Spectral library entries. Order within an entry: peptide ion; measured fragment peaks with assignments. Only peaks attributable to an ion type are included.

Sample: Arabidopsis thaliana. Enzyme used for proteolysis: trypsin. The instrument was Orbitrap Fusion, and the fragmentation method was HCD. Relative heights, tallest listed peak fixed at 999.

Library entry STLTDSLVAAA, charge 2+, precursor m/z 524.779
peak 86.096 / 500 L/I immonium
peak 90.055 / 132 y1
peak 143.081 / 584 y2-18
peak 161.092 / 999 y2
peak 171.076 / 51 b2-18
peak 171.113 / 70 VA internal
peak 173.128 / 109 SL-28 internal
peak 189.087 / 218 b2
peak 197.128 / 41 TL-18 internal
peak 201.124 / 100 SL internal
peak 215.139 / 78 TL internal
peak 232.129 / 139 y3
peak 242.150 / 50 VAA internal
peak 284.161 / 200 b3-18
peak 286.104 / 53 TDS-18 internal
peak 298.141 / 63 DSL-18 internal
peak 300.191 / 48 SLV internal
peak 304.114 / 63 TDS internal
peak 316.150 / 48 DSL internal
peak 403.220 / 76 b4
peak 417.200 / 74 LTDS internal
peak 500.234 / 83 b5-18
peak 516.272 / 104 precursor-17^2
peak 518.247 / 84 b5
peak 587.276 / 129 b6-18
peak 605.280 / 120 b6
peak 700.355 / 353 b7-18
peak 718.363 / 307 b7
peak 799.423 / 161 b8-18
peak 817.426 / 163 b8
peak 870.468 / 57 b9-18
P(correct): 0.99

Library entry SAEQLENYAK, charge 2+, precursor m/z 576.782
peak 84.044 / 91 E-18 immonium
peak 86.096 / 155 L/I immonium
peak 101.071 / 66 Q immonium
peak 102.055 / 189 E immonium
peak 129.102 / 109 y1-18
peak 130.086 / 81 y1-17
peak 131.081 / 999 a2
peak 136.076 / 250 Y immonium
peak 147.112 / 216 y1
peak 159.076 / 830 b2
peak 173.092 / 65 AE-28 internal
peak 201.086 / 105 AE internal
peak 218.150 / 286 y2
peak 240.097 / 394 EQ-18 internal
peak 243.134 / 68 LE internal
peak 244.093 / 94 EN internal
peak 258.108 / 220 EQ internal
peak 278.114 / 65 NY internal
peak 288.119 / 216 b3
peak 357.177 / 96 LEN internal
peak 381.213 / 283 y3
peak 389.144 / 65 ENY-18 internal
peak 407.155 / 95 ENY internal
peak 416.179 / 98 b4
peak 424.219 / 163 y7-18^2
peak 478.227 / 81 y4-17
peak 489.232 / 82 y8-17^2
peak 495.256 / 486 y4
peak 567.780 / 279 precursor-18^2
peak 606.287 / 175 y5-18
peak 624.297 / 773 y5
peak 737.380 / 917 y6
peak 847.428 / 118 y7-18
peak 848.411 / 345 y7-17
peak 865.438 / 432 y7
peak 976.470 / 154 y8-18
peak 994.479 / 429 y8
P(correct): 0.90